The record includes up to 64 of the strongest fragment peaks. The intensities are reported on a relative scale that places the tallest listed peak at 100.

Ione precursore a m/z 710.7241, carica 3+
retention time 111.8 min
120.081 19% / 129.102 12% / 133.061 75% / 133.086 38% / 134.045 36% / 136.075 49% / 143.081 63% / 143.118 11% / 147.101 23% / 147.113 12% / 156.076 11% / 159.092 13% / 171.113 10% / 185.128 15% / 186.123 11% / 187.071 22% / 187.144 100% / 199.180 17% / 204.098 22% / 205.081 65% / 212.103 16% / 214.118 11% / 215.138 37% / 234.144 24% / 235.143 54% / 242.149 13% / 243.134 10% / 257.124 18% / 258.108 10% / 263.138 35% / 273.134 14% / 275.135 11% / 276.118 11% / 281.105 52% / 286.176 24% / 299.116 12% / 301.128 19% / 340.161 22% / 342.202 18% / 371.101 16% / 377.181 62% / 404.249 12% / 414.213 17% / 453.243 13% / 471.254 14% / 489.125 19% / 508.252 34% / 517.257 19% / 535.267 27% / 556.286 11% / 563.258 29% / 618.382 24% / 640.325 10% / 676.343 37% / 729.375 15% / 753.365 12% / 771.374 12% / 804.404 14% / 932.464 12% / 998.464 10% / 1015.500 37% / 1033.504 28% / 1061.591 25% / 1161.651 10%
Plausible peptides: {"TIASELNVAAVDTNLTLAVSK": "probable, 90%"}
Modifications: none
Formula: C92H160N24O33
Calculated mass: 2129.1580 Da
Error: -3.5 ppm
Matched intensity: 18%
Protein: Conserved oligomeric Golgi complex subunit 5 (COG5, Q9UP83)
Location: 520-540
Measured neutral mass: 2129.150 Da
Order not fixed by the main ion series: T1-I2, S4-N7, V8-V11, D12-L15, T16-L17, A18-V19
Assignments:
120.081 19% (?) / 129.102 12% (y1-18) / 133.061 75% (?) / 133.086 38% (?) / 134.045 36% (?) / 136.075 49% (?) / 143.081 63% (?) / 143.118 11% (?) / 147.101 23% (?) / 147.113 12% (y1) / 156.076 11% (?) / 159.092 13% (?) / 171.113 10% (?) / 185.128 15% (?) / 186.123 11% (?) / 187.071 22% (?) / 187.144 100% (a2) / 199.180 17% (?) / 204.098 22% (?) / 205.081 65% (?) / 212.103 16% (?) / 214.118 11% (?) / 215.138 37% (b2) / 234.144 24% (y2) / 235.143 54% (?) / 242.149 13% (?) / 243.134 10% (?) / 257.124 18% (?) / 258.108 10% (?) / 263.138 35% (?) / 273.134 14% (?) / 275.135 11% (?) / 276.118 11% (?) / 281.105 52% (?) / 286.176 24% (b3) / 299.116 12% (?) / 301.128 19% (?) / 340.161 22% (?) / 342.202 18% (?) / 371.101 16% (?) / 377.181 62% (?) / 404.249 12% (y4) / 414.213 17% (?) / 453.243 13% (?) / 471.254 14% (?) / 489.125 19% (?) / 508.252 34% (?) / 517.257 19% (?) / 535.267 27% (?) / 556.286 11% (?) / 563.258 29% (?) / 618.382 24% (y6) / 640.325 10% (?) / 676.343 37% (?) / 729.375 15% (b7) / 753.365 12% (?) / 771.374 12% (?) / 804.404 14% (?) / 932.464 12% (?) / 998.464 10% (?) / 1015.500 37% (?) / 1033.504 28% (?) / 1061.591 25% (y10) / 1161.651 10% (?)

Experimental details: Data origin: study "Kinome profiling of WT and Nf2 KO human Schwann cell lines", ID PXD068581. Organism(s): Homo sapiens. The digesting enzyme was trypsin. Mass spectrometer Q Exactive HF, fragmentation HCD.